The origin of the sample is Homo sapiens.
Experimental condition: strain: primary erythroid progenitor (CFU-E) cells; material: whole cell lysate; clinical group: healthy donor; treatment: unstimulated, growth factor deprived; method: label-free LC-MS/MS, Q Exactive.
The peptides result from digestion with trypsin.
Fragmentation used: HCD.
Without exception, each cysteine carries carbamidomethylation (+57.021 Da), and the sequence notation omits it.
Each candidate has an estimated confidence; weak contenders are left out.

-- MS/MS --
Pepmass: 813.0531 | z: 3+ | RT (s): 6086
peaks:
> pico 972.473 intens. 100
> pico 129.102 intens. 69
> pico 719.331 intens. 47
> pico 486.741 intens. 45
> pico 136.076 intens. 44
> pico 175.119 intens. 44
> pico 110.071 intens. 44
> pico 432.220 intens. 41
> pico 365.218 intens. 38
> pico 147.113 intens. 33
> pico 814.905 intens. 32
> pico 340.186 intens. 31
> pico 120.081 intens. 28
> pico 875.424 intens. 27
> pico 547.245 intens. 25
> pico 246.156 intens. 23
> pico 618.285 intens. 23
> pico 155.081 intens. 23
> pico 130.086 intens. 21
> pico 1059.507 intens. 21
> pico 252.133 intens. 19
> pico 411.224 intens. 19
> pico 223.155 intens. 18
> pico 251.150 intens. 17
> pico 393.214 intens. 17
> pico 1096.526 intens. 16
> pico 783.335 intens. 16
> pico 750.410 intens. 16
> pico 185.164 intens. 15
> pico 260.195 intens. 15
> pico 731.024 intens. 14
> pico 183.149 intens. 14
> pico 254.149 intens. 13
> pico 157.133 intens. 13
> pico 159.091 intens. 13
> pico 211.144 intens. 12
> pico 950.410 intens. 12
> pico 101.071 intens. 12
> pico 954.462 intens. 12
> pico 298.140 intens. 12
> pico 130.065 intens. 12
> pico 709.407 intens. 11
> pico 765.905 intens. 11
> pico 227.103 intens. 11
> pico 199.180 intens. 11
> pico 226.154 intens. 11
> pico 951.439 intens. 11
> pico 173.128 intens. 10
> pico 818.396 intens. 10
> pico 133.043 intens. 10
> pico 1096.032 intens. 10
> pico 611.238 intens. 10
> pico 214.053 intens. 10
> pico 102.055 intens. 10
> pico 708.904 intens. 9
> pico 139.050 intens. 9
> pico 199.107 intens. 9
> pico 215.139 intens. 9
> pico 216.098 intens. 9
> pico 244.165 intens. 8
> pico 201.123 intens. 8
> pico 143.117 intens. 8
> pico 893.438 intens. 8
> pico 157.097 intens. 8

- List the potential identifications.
  1) EPALPLEPDSGGNTSPGVTAN(deam)GEAR (99%)

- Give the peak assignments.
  {"a1": 102.055, "y1": 175.119, "a2": 199.107, "b2": 227.103, "y2": 246.156, "internal PGV": 254.149, "b3": 298.140, "internal PLE": 340.186, "b4-H2O": 393.214, "b4": 411.224, "y4": 432.220, "y10²⁺": 486.741, "y5": 547.245, "y6": 618.285, "y7": 719.331, "b7": 750.410, "y8": 818.396, "y9": 875.424, "y10-H2O": 954.462, "y10": 972.473, "y11": 1059.507}

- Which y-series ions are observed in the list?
  y1, y2, y4, y5, y6, y7, y8, y9, y10 and y11.